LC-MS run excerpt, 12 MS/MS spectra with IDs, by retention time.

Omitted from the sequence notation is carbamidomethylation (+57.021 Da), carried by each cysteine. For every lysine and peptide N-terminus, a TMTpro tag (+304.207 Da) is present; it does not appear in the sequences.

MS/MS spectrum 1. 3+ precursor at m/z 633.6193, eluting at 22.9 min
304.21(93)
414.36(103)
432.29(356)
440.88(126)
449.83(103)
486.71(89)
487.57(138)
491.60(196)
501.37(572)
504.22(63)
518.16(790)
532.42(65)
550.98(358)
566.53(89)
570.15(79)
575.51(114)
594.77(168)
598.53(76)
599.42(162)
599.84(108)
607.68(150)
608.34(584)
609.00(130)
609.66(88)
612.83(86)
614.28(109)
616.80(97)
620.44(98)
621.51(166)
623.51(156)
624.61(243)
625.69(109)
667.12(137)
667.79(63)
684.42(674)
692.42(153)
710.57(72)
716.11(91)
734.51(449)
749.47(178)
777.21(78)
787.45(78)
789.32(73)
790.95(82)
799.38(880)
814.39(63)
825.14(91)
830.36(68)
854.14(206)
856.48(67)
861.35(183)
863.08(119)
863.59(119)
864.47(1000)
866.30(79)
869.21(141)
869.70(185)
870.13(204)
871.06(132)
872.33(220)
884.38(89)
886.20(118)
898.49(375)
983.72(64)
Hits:
  GEEEDHVDHDQER | 99%
Formula: C70[13C]7H116N22[15N]2O32 | Mass error: -0.1 ppm | Measured neutral mass: 1897.836 Da
Ion assignments:
864.47 → b(5)
799.38 → y(6)
518.16 → y(8)²⁺
684.42 → y(5)
608.34 → b(8)²⁺
501.37 → b(6)²⁺
734.51 → b(10)²⁺
898.49 → y(7)
550.98 → b(7)²⁺
432.29 → y(3)
854.14 → b(12)-H2O²⁺
749.47 → b(4)
599.42 → b(8)-H2O²⁺
863.08 → b(12)²⁺
449.83 → y(7)²⁺
620.44 → b(3)
304.21 → y(2)
667.79 → b(9)-H2O²⁺

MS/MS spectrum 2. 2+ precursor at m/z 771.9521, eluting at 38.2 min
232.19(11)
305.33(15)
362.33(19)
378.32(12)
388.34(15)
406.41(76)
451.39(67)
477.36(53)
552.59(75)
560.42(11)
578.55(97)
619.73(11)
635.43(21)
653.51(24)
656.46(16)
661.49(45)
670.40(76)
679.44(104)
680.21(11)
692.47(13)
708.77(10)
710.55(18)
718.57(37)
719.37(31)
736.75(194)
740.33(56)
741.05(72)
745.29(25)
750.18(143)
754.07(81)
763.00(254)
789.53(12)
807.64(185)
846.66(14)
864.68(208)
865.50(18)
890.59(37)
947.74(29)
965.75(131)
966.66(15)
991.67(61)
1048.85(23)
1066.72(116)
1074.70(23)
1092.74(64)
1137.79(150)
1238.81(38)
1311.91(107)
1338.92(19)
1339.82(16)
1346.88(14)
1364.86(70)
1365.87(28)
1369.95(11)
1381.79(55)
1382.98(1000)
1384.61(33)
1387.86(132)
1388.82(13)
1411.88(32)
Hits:
  TATTGPGTTK | 99%
Formula: C54[13C]14H117N13[15N]4O22 | Mass error: -0.9 ppm | Measured neutral mass: 1541.890 Da
Ion assignments:
763.00 → p-H2O²⁺
864.68 → y(6)
736.75 → b(5)
807.64 → y(5)
1137.79 → y(9)
965.75 → y(7)
1066.72 → y(8)
679.44 → b(4)
578.55 → b(3)
406.41 → b(1)
552.59 → y(2)
451.39 → y(1)
1092.74 → b(9)
991.67 → b(8)
477.36 → b(2)
661.49 → b(4)-H2O
718.57 → b(5)-H2O
890.59 → b(7)
947.74 → y(7)-H2O
653.51 → y(3)
1048.85 → y(8)-H2O
1074.70 → b(9)-H2O
865.50 → y(6)+i
710.55 → y(4)
966.66 → y(7)+i
846.66 → y(6)-H2O

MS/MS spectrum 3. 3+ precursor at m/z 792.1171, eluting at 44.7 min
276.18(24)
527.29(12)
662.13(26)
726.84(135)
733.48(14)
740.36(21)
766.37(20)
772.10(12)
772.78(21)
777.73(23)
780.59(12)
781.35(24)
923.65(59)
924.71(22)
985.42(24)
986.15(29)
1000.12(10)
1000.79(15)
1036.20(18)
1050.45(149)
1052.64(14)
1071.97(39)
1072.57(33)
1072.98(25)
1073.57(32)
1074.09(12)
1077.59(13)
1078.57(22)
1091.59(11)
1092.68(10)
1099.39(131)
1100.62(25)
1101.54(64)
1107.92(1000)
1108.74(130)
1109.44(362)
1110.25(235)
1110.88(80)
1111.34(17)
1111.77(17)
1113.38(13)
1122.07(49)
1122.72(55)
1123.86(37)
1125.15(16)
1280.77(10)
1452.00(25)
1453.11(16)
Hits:
  AKDELNEKEETR | 90%
Formula: C83[13C]21H175N21[15N]6O34 | Mass error: -1.1 ppm | Measured neutral mass: 2373.329 Da
Ion assignments:
1050.45 → b(10)²⁺
726.84 → y(9)²⁺
923.65 → b(3)
662.13 → y(8)²⁺
1452.00 → y(9)
276.18 → y(2)
1078.57 → y(6)-NH3
924.71 → b(3)+i
1453.11 → y(9)+i

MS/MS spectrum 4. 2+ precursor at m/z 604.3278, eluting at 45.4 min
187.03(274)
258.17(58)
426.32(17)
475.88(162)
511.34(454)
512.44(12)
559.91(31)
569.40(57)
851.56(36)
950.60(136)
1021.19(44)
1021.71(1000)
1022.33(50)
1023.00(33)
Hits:
  TETSQVAPA | 90%
Formula: C45[13C]7H87N11[15N]2O19 | Mass error: -0.5 ppm | Measured neutral mass: 1206.641 Da
Ion assignments:
1021.71 → b(7)
187.03 → y(2)
950.60 → b(6)
258.17 → y(3)
851.56 → b(5)

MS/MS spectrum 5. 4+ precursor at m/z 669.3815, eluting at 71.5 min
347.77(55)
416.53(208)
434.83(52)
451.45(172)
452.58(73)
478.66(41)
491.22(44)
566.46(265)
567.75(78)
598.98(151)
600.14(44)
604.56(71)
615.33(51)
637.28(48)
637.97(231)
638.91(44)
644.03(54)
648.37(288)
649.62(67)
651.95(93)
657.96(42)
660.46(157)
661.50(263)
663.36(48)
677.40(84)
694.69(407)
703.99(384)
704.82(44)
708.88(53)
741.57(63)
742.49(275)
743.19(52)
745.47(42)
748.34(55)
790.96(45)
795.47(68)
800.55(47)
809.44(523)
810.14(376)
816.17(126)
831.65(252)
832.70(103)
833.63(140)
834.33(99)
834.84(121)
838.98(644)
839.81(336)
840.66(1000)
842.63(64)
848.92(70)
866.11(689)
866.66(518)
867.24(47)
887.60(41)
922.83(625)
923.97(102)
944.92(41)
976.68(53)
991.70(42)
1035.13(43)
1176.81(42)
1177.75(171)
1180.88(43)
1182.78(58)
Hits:
  KMSIQEYELIHQDK | 99%
Formula: C101[13C]21H199N23[15N]6O34S | Mass error: -0.5 ppm | Measured neutral mass: 2673.497 Da
Ion assignments:
840.66 → a(2)
866.11 → b(9)²⁺
922.83 → b(10)²⁺
809.44 → b(8)²⁺
694.69 → y(3)
703.99 → b(12)³⁺
742.49 → b(13)³⁺
566.46 → y(2)
661.50 → b(11)³⁺
831.65 → y(4)
416.53 → y(4)²⁺
451.45 → y(1)
598.98 → b(5)²⁺
832.70 → y(4)+i
677.40 → y(3)-NH3

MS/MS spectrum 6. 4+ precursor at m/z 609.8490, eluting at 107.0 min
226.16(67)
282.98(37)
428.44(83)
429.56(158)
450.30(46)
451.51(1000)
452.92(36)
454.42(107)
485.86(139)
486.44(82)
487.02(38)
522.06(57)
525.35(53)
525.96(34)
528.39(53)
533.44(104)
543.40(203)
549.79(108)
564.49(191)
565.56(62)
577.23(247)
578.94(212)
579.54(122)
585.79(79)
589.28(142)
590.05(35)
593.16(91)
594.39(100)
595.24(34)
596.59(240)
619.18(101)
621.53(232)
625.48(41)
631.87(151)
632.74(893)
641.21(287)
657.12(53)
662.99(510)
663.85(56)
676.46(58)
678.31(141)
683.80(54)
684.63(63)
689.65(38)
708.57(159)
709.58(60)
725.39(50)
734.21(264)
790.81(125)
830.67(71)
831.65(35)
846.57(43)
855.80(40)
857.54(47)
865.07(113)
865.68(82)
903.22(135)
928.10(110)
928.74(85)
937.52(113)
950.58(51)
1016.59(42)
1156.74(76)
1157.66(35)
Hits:
  GGNVPQLDAPISQFSGLK | 99%
Formula: C97[13C]14H180N24[15N]4O32 | Mass error: -0.0 ppm | Measured neutral mass: 2435.367 Da
Ion assignments:
451.51 → y(1)
632.74 → b(4) or y(9)-NH3²⁺
641.21 → y(9)²⁺
734.21 → y(11)²⁺
621.53 → y(3)
578.94 → b(9)²⁺
564.49 → y(2)
708.57 → y(4)
429.56 → b(6)²⁺
903.22 → y(14)²⁺
790.81 → y(12)²⁺
865.07 → b(14)²⁺
928.10 → b(16)-H2O²⁺
533.44 → b(3)
428.44 → y(5)²⁺
1156.74 → b(9)
565.56 → y(2)+i
709.58 → y(4)+i
676.46 → y(10)²⁺
857.54 → b(6)
855.80 → y(5)
282.98 → y(2)²⁺
1157.66 → b(9)+i

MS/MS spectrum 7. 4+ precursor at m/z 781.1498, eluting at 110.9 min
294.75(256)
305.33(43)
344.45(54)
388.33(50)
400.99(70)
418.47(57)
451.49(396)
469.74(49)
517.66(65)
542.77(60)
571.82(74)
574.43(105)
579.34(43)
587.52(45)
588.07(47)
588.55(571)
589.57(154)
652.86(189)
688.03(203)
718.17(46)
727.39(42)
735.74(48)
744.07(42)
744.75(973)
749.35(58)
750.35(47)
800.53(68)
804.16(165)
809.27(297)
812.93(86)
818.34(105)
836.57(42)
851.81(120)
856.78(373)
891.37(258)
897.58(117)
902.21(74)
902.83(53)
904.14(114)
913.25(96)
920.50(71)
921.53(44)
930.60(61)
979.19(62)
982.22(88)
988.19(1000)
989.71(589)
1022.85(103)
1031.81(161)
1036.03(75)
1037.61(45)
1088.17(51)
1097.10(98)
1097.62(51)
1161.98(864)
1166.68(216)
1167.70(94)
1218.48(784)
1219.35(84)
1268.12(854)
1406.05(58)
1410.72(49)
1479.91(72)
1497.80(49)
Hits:
  ICSWSLDMLSHPQDSMELVHK | 99%
Formula: C124[13C]14H219N31[15N]4O40S3 | Mass error: +0.3 ppm | Measured neutral mass: 3120.570 Da
Ion assignments:
988.19 → b(14)²⁺
744.75 → y(10)²⁺
1161.98 → b(17)²⁺
1218.48 → b(18)²⁺
588.55 → y(2)
451.49 → y(1)
856.78 → y(12)²⁺
809.27 → b(11)-H2O²⁺
891.37 → b(20)³⁺
294.75 → y(2)²⁺
1166.68 → b(7)
652.86 → y(14)³⁺
804.16 → y(11)-H2O²⁺
1031.81 → b(15)²⁺
589.57 → y(2)+i
851.81 → b(4)
904.14 → y(13)-H2O²⁺
574.43 → y(7)²⁺
818.34 → b(11)²⁺
1022.85 → b(15)-H2O²⁺
1097.10 → b(16)²⁺
913.25 → y(13)²⁺
1167.70 → b(7)+i
812.93 → y(11)²⁺
1036.03 → y(15)²⁺
1479.91 → b(10)-H2O
920.50 → b(5)-H2O
400.99 → y(4)²⁺
800.53 → y(4)
930.60 → b(13)²⁺
418.47 → b(1)
344.45 → y(3)²⁺
1088.17 → b(16)-H2O²⁺
1410.72 → b(9)
1497.80 → b(10)
921.53 → b(5)-H2O+i

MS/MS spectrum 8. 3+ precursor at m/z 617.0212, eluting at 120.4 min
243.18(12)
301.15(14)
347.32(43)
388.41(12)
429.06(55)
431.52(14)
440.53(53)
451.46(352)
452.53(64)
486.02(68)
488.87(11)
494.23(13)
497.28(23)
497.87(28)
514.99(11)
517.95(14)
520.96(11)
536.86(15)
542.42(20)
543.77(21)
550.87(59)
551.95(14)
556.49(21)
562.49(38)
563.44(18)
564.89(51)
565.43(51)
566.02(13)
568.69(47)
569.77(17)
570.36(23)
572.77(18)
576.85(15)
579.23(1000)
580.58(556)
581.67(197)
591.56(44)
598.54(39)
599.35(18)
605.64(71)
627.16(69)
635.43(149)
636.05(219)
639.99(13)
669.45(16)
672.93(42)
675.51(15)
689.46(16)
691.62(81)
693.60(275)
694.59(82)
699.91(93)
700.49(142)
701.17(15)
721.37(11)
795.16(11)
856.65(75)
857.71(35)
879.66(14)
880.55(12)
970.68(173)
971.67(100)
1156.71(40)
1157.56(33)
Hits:
  FQLYNWLEK | 99%
Formula: C77[13C]14H135N15[15N]4O21 | Mass error: -0.7 ppm | Measured neutral mass: 1848.042 Da
Ion assignments:
579.23 → y(6)²⁺ or b(6)²⁺
580.58 → y(2) or b(2)
451.46 → y(1)
693.60 → y(3) or b(3)
970.68 → b(5)
635.43 → y(7)²⁺ or b(7)²⁺
971.67 → b(5)+i
856.65 → b(4)
486.02 → b(5)²⁺
429.06 → b(4)²⁺
440.53 → y(4)²⁺
857.71 → b(4)+i
879.66 → y(4)

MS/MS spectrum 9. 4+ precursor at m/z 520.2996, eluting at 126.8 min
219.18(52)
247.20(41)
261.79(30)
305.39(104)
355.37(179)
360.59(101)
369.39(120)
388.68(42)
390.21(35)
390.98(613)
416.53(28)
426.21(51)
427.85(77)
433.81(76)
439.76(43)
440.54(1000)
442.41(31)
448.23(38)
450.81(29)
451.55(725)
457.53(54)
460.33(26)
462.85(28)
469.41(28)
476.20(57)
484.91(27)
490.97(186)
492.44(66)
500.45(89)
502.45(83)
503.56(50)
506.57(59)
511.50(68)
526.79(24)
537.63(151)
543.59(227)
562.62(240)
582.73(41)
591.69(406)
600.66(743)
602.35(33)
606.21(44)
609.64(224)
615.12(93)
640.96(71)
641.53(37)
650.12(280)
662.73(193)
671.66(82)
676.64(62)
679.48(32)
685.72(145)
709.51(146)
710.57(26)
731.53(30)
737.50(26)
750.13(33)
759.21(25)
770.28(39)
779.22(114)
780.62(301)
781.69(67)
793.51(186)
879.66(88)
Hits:
  GSIFAVFDSIQSAK | 99%
Formula: C83[13C]14H154N18[15N]4O27 | Mass error: -0.6 ppm | Measured neutral mass: 2077.169 Da
Ion assignments:
440.54 → b(6)²⁺
600.66 → y(8)²⁺
451.55 → y(1)
390.98 → b(5)²⁺
591.69 → y(8)-H2O²⁺ or y(3)-H2O
780.62 → b(5)
650.12 → y(9)²⁺
562.62 → b(3)
609.64 → y(3)
662.73 → b(10)-H2O²⁺
709.51 → b(4)
685.72 → y(10)²⁺
369.39 → y(4)²⁺
779.22 → b(12)²⁺
305.39 → y(3)²⁺
615.12 → b(9)²⁺
879.66 → b(6)
671.66 → b(10)²⁺
781.69 → b(5)+i
710.57 → b(4)+i
737.50 → y(4)
759.21 → y(11)²⁺

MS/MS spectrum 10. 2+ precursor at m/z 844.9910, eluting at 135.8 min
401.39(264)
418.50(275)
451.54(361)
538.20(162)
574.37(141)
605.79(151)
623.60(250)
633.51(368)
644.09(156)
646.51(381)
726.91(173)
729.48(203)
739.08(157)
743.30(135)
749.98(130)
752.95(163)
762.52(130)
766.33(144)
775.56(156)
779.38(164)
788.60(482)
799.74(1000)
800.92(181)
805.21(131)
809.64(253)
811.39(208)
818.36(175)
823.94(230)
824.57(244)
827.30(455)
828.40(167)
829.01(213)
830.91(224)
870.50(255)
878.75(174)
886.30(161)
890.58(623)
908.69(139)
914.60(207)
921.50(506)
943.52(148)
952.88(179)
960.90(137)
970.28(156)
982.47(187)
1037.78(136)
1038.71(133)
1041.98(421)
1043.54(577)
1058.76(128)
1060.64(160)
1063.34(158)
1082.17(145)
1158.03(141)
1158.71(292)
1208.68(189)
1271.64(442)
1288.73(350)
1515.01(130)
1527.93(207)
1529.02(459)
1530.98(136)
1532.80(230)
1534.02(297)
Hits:
  ILDEDGLLDLIR | 99%
Formula: C69[13C]7H130N16[15N]2O24 | Mass error: -0.4 ppm | Measured neutral mass: 1687.967 Da
Ion assignments:
799.74 → y(7)
890.58 → b(5)
1043.54 → y(9)
1271.64 → y(11)
646.51 → b(3)
1288.73 → b(9)
1158.71 → y(10)
418.50 → b(1)
401.39 → y(3)
914.60 → y(8)
800.92 → y(7)+i
1060.64 → b(7)
775.56 → b(4)
1515.01 → b(11)

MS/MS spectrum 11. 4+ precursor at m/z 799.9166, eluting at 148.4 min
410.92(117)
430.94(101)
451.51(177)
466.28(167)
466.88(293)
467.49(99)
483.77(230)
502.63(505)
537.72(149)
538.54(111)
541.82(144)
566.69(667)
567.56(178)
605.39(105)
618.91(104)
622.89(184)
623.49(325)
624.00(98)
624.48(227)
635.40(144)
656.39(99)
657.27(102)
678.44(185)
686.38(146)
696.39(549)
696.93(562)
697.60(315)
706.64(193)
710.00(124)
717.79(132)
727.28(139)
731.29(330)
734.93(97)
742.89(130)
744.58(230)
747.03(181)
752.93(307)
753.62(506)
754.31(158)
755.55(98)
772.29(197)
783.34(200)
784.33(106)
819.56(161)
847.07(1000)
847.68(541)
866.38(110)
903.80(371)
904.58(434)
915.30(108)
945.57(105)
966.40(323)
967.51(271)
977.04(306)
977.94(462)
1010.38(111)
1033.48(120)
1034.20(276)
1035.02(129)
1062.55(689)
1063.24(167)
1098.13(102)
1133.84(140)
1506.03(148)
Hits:
  CLQILAAGLFLPGSVGITDPCESGNFR | 90%
Formula: C135[13C]7H227N35[15N]2O42S2 | Mass error: -0.3 ppm | Measured neutral mass: 3195.637 Da
Ion assignments:
847.07 → y(16)²⁺
903.80 → y(17)²⁺
966.40 → y(8)
977.04 → y(18)²⁺
483.77 → y(8)²⁺
678.44 → a(3)
819.56 → b(4)
1033.48 → y(19)²⁺

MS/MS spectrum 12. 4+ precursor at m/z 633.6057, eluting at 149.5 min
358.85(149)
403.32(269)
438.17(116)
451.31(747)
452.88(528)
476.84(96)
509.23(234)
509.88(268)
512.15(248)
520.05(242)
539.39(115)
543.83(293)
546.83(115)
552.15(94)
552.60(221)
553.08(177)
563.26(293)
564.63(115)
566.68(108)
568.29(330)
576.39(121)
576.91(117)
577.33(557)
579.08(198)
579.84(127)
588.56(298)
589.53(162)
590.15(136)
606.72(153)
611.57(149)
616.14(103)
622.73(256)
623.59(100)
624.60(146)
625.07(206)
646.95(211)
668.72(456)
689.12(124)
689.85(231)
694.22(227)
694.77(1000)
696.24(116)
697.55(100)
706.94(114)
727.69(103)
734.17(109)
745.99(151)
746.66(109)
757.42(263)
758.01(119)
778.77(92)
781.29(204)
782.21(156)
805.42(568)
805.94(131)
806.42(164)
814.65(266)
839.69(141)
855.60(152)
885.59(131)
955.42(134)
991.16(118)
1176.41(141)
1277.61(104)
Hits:
  DGVSAAVICAELASFLATK | 99%
Formula: C100[13C]14H189N23[15N]4O34S | Mass error: -1.0 ppm | Measured neutral mass: 2530.394 Da
Ion assignments:
451.31 → y(1)
805.42 → b(6)
452.88 → b(7)²⁺
814.65 → y(12)²⁺
625.07 → b(10)²⁺
745.99 → b(12)²⁺
576.39 → b(3)
758.01 → y(11)²⁺

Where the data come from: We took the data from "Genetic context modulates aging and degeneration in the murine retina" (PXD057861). Sample: Mus musculus. Proteomics part of a multi-omics study of retinal aging across nine genetically diverse mouse strains (C57BL/6J, 129S1/SvImJ, NZO/HlLtJ, WSB/EiJ, CAST/EiJ, PWK/PhJ, NOD/ShiLtJ, A/J, BALB/cJ) at 4, 12 and 18+ months in both sexes. Retinal samples were randomized into TMTpro 16-plex multiplexes with a pooled carrier channel, so each run mixes strains and ages. The enzyme used for digestion was trypsin. MS2 spectra: CID, acquired on Orbitrap Eclipse. The fragment scans are low resolution (about ±0.5 m/z).